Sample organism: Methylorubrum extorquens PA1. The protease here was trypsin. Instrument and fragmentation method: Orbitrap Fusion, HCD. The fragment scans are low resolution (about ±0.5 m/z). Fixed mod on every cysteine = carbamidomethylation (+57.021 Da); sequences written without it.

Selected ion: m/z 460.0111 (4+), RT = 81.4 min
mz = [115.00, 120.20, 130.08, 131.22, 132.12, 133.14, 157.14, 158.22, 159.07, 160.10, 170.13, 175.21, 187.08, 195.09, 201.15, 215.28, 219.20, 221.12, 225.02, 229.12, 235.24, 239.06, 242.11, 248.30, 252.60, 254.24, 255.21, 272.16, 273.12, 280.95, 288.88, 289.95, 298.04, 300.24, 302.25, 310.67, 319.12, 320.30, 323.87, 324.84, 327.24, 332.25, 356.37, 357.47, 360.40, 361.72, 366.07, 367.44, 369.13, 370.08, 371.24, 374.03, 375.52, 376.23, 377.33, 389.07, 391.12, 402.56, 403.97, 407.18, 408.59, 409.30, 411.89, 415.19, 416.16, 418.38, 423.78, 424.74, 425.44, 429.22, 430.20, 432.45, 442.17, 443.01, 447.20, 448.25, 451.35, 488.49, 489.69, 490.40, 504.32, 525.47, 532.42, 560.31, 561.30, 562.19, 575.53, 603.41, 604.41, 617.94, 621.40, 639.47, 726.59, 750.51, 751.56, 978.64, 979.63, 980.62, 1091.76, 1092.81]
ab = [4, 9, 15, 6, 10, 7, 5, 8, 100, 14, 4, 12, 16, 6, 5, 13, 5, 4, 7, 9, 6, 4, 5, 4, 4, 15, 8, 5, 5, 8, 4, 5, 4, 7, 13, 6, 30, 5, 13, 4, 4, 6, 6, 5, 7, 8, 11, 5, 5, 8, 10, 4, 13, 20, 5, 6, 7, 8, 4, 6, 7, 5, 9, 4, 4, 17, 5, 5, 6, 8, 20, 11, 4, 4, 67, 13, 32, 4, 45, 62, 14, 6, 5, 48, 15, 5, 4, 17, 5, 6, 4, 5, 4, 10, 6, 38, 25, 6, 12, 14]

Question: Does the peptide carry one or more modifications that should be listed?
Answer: No, nothing to report.

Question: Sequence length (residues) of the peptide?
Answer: Its length is 15 residues.

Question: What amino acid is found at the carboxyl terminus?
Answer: Arginine, R.

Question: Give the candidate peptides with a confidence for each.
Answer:
* RPHLVFLDIWLQGSR: near certain, 99%

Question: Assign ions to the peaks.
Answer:
  120.20 F immonium
  157.14 y1-H2O
  159.07 W immonium
  175.21 y1
  254.24 b2
  280.95 y5++
  302.25 b5++ or y3-NH3
  319.12 y3
  429.22 y4-H2O
  430.20 y4-NH3 or y7++
  432.45 b7++
  447.20 y4
  448.25 y4 iso1
  489.69 b8++
  504.32 b4
  560.31 y5
  561.30 y5 iso1
  603.41 b5
  604.41 b5 iso1
  617.94 y10++
  639.47 b10++
  750.51 b6
  751.56 b6 iso1
  978.64 b8
  979.63 b8 iso1
  1091.76 b9

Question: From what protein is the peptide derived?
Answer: Two component, sigma54 specific, transcriptional regulator, Fis family (Mchl_3050, B7KRF2), residues 46 to 60.

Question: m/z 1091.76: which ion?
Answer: m/z 1091.76 represents b9, namely the first 9 residues (RPHLVFLDI), charge 1+.